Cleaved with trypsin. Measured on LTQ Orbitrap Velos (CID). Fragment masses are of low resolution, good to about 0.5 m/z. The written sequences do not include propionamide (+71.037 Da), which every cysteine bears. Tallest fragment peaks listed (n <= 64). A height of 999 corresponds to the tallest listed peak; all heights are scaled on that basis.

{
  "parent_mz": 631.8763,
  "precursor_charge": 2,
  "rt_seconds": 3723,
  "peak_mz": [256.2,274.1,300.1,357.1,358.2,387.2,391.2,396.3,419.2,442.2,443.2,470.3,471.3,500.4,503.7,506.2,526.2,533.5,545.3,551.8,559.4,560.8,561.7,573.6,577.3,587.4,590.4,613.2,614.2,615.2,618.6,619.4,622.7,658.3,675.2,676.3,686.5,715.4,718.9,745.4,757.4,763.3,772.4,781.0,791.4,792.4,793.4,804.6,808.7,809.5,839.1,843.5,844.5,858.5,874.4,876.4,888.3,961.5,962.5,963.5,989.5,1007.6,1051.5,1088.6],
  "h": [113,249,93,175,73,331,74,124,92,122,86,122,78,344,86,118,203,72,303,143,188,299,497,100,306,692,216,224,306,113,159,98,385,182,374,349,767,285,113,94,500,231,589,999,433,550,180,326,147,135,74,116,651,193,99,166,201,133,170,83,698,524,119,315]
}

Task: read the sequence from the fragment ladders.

The neutral mass is 1261.738 Da for the 2+ precursor at m/z 631.8763.

For the y series, read from the C-terminus and start from water plus a proton (19.018):
y2 274.1: +255.1 = perhaps R + V (order unknown)
y3 387.2: +113.1 = L/I
y4 500.4: +113.2 = L/I
y5 587.4: +87.0 = S
y6 686.5: +99.1 = V
y7 757.4: +70.9 = A
y8 844.5: +87.1 = S
y9 1007.6: +163.1 = Y
Going from the last y ion to the whole peptide (MH+): 255.1 = perhaps R + V (order unknown)

b series from the N-terminal end, starting value H+ (1.007):
b(n) 256.2: +255.2 = perhaps R + V (order unknown)
b(n) 419.2: +163.0 = Y
b(n) 506.2: +87.0 = S
b(n) 577.3: +71.1 = A
b(n) 763.3: +186.0 = perhaps W, or A + D, or E + G, or S + V (order unknown)
b(n) 876.4: +113.1 = L/I
b(n) 989.5: +113.1 = L/I
b(n) 1088.6: +99.1 = V
Whole peptide (MH+, less water) minus the last b ion: 156.1 = R

Putting the steps together: (255.2 Da)YSAVSLLVR. This is not a full sequence. Any L could be I.

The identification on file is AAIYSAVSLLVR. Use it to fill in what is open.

AAI accounts for the 255.2 gap (calc. 255.158).
Peptide mass: 1261.739 Da (calculated).

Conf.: 0.99
Marked peaks: 274.1: y2 +VR | 387.2: y3 +L | 500.4: y4 +L | 587.4: y5 +S | 686.5: y6 +V | 757.4: y7 +A | 844.5: y8 +S | 1007.6: y9 +Y | 560.8: y10++ +I | 256.2: b3 +AAI | 419.2: b4 +Y | 506.2: b5 +S | 577.3: b6 +A | 763.3: b8 +VS | 876.4: b9 +L | 989.5: b10 +L | 1088.6: b11 +V | 658.3: b7-H2O | 745.4: b8-H2O | 858.5: b9-H2O | 391.2: a4 | 961.5: a10 | 622.7: p-H2O++